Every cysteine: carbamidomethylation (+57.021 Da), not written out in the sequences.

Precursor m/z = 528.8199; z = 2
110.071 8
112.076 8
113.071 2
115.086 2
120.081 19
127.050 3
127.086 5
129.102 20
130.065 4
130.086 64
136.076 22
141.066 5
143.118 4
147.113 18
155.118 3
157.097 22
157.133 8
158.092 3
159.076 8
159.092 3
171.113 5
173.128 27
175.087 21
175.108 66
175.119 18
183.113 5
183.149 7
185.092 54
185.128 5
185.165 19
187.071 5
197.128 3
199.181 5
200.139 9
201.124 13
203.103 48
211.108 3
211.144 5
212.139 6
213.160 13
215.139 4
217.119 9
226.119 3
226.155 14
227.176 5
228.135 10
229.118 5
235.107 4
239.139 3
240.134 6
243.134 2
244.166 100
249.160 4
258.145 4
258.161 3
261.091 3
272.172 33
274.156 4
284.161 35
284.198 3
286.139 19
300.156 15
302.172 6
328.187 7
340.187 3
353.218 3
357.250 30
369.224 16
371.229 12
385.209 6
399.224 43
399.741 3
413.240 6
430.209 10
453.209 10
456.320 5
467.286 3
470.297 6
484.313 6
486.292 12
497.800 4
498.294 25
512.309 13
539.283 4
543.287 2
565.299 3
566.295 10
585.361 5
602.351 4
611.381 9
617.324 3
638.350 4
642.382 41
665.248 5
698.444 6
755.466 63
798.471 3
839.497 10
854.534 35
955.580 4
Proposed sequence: TTVLDAVLPK, 99%
Modified residues: none
Formula: C48H85N11O15
Bonds covered: 8 of 9
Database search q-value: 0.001
Taxon: Dehalobacter restrictus
Order not fixed by the main ion series: D5-A6
Fragment assignments: {"129.102": "y1-H2O", "130.086": "y1-NH3", "143.118": "internal-AV-CO", "147.113": "y1", "159.076": "internal-DA-CO", "171.113": "internal-AV", "173.128": "internal-TV-CO", "175.108": "a2", "183.113": "internal-TV-H2O", "183.149": "internal-LP-CO", "185.092": "b2-H2O", "185.165": "internal-VL-CO", "187.071": "internal-DA", "201.124": "internal-TV", "203.103": "b2", "211.144": "internal-LP", "213.160": "internal-VL", "226.155": "y2-H2O", "229.118": "internal-LD", "244.166": "y2", "284.161": "b3-H2O", "284.198": "internal-AVL", "286.139": "internal-DAV", "300.156": "internal-LDA", "302.172": "b3", "328.187": "internal-VLD", "357.250": "y3", "399.224": "internal-VLDA", "456.320": "y4", "642.382": "y6", "755.466": "y7", "854.534": "y8", "955.580": "y9"}

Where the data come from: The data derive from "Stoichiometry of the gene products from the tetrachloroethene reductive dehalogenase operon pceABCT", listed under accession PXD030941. The sample is from Dehalobacter restrictus. Cleaved with trypsin. The instrument in this experiment was Orbitrap Exploris 480; ions were fragmented by HCD.